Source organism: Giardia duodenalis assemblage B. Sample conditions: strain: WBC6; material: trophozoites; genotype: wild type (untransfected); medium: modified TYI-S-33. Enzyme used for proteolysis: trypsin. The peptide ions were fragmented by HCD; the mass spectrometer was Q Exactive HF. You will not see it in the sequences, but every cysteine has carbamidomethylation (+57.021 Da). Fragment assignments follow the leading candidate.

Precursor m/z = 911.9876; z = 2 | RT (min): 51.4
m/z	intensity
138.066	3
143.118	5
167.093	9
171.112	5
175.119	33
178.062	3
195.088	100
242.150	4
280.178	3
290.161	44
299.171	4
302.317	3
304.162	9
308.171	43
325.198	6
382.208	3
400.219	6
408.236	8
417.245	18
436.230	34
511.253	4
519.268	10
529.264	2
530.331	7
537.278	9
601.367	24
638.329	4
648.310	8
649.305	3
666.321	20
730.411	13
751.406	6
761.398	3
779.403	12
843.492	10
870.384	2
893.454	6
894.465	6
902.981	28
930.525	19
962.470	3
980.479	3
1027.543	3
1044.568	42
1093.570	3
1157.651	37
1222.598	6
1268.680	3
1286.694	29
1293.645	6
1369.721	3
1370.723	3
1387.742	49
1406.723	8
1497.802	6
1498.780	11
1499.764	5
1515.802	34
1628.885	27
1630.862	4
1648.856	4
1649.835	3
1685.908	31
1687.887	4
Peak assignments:
| m/z | ion |
|---|---|
| 143.118 | internal-GL-CO |
| 167.093 | a2 |
| 171.112 | internal-GL |
| 175.119 | y1 |
| 195.088 | b2 |
| 242.150 | internal-LQ |
| 280.178 | a3 |
| 290.161 | b3-H2O |
| 299.171 | internal-GLQ |
| 304.162 | y2 |
| 308.171 | b3 |
| 400.219 | y3-NH3 |
| 408.236 | a4 |
| 417.245 | y3 |
| 436.230 | b4 |
| 519.268 | b5-H2O |
| 530.331 | y4 |
| 537.278 | b5 |
| 601.367 | y5 |
| 638.329 | a6 |
| 648.310 | b6-H2O |
| 666.321 | b6 |
| 730.411 | y6 |
| 751.406 | b14-H2O++ |
| 761.398 | b7-H2O |
| 779.403 | b7 |
| 843.492 | y7 |
| 893.454 | b8 |
| 894.465 | b8 isotope |
| 902.981 | p-H2O++ |
| 930.525 | y8 |
| 962.470 | b9-H2O |
| 980.479 | b9 |
| 1027.543 | y9-NH3 |
| 1044.568 | y9 |
| 1093.570 | b10 |
| 1157.651 | y10 |
| 1222.598 | b11 |
| 1268.680 | y11-H2O |
| 1286.694 | y11 |
| 1293.645 | b12 |
| 1369.721 | y12-H2O |
| 1370.723 | y12-NH3 |
| 1387.742 | y12 |
| 1406.723 | b13 |
| 1497.802 | y13-H2O |
| 1498.780 | y13-NH3 |
| 1515.802 | y13 |
| 1628.885 | y14 |
| 1648.856 | b15 |
| 1685.908 | y15 |
Ranked matches: {"HGLQTEINSLEAIIER": 0.99}
Elemental formula: C78H131N23O27
Precursor error: +1.2 ppm
Explained intensity: 95%
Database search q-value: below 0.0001
Source protein: Gamma giardin (QR46_3560, A0A132NQX6)
Protein's organism: Giardia duodenalis
Neutral mass: 1821.961 Da
Order not shown by the fragments: none